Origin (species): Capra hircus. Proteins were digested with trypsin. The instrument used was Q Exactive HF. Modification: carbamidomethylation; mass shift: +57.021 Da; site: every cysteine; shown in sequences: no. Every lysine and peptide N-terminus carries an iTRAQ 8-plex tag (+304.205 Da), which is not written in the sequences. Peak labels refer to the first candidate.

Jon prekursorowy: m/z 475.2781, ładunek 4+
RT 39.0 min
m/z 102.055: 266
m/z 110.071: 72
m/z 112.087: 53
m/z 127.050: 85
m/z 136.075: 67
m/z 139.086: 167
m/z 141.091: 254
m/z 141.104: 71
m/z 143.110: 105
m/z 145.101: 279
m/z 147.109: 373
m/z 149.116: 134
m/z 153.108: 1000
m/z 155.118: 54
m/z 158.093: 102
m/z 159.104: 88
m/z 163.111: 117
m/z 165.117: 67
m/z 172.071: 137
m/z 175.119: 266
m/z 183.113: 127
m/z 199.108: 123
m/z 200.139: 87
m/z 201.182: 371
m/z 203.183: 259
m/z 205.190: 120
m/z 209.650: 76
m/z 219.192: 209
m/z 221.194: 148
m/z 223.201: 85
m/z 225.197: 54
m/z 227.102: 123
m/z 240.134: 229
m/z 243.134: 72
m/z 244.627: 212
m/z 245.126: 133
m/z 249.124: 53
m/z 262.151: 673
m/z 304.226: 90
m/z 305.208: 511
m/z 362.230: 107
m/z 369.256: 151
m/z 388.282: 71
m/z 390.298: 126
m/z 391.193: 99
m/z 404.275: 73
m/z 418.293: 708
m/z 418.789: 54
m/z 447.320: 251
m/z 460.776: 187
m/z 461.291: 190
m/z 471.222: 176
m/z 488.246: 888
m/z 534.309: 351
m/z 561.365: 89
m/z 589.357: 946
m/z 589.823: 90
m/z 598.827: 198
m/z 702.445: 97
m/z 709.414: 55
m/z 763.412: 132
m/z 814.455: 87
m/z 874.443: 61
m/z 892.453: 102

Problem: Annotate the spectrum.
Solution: 175.119 y1, 262.151 y2, 391.193 y3, 488.246 y4, 244.627 y4^2, 460.776 y5^2, 534.309 y6^2, 598.827 y7^2, 418.293 b1, 589.357 b3, 702.445 b4, 158.093 y1-NH3, 245.126 y2-NH3, 471.222 y4-NH3, 589.823 y7-H2O^2, 814.455 b5-NH3, 390.298 a1, 447.320 a2, 561.365 a3, 172.071 int. GN, 199.108 int. PE-CO, 227.102 int. PE, 243.134 int. IE, 709.414 int. EFK, 102.055 immonium E, 112.087 immonium R-NH3

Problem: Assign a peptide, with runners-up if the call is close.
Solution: LGNIEFKPESR (confidence 99%)